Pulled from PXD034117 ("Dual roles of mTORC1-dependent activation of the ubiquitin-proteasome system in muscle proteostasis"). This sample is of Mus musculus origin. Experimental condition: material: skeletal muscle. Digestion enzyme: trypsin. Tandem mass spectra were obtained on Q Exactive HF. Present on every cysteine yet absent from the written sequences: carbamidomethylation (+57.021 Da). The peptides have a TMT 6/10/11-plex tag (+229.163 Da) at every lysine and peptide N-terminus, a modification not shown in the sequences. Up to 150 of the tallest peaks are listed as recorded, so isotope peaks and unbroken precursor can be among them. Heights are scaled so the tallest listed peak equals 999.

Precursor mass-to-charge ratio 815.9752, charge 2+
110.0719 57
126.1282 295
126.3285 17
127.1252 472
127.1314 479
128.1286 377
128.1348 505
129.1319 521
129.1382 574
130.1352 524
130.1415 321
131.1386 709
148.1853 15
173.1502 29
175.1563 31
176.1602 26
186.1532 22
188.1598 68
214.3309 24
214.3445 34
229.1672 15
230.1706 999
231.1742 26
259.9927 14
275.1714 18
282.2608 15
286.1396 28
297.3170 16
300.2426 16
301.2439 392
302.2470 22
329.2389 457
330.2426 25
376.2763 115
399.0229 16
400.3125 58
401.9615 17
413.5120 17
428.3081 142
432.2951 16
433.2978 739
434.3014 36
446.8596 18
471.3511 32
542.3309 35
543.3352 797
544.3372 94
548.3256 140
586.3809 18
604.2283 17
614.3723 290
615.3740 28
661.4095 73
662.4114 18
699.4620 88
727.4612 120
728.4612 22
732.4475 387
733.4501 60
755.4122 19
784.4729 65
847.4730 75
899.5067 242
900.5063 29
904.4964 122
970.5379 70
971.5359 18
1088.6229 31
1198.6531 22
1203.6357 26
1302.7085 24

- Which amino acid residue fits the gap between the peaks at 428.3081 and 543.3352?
  The gap amounts to 115.0271; the matching residue is aspartate (D) at residue mass 115.0269.

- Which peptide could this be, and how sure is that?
  VVDALGN[+0.9840]AIDGK 0.99

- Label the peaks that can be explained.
  126.1282 = tag reporter; 127.1252 = tag reporter; 127.1314 = tag reporter; 128.1286 = tag reporter; 128.1348 = tag reporter; 129.1319 = tag reporter; 129.1382 = tag reporter; 130.1352 = tag reporter; 130.1415 = tag reporter; 131.1386 = tag reporter; 230.1706 = whole tag; 231.1742 = whole tag isotope; 286.1396 = VDA internal; 301.2439 = a1; 302.2470 = a1 isotope; 329.2389 = b1; 330.2426 = b1 isotope; 376.2763 = y1; 400.3125 = a2; 428.3081 = b2; 433.2978 = y2; 434.3014 = y2 isotope; 543.3352 = b3; 544.3372 = b3 isotope; 548.3256 = y3; 586.3809 = a4; 614.3723 = b4; 615.3740 = b4 isotope; 661.4095 = y4; 662.4114 = y4 isotope; 699.4620 = a5; 727.4612 = b5; 728.4612 = b5 isotope; 732.4475 = y5; 733.4501 = y5 isotope; 784.4729 = b6; 847.4730 = y6; 899.5067 = b7; 900.5063 = b7 isotope; 904.4964 = y7; 970.5379 = b8; 971.5359 = b8 isotope; 1088.6229 = y9; 1198.6531 = b10; 1203.6357 = y10; 1302.7085 = y11

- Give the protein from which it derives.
  ATP synthase F(1) complex subunit alpha, mitochondrial (Atp5f1a, Q03265), residues 150 to 161.

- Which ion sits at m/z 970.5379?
  What appears at m/z 970.5379 is b8, namely the first 8 residues (VVDALGNA), charge 1+.

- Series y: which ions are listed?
  y1, y2, y3, y4, y5, y6, y7, y9, y10 and y11.

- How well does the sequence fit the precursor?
  +0.9 ppm, based on a calculated m/z of 815.9744.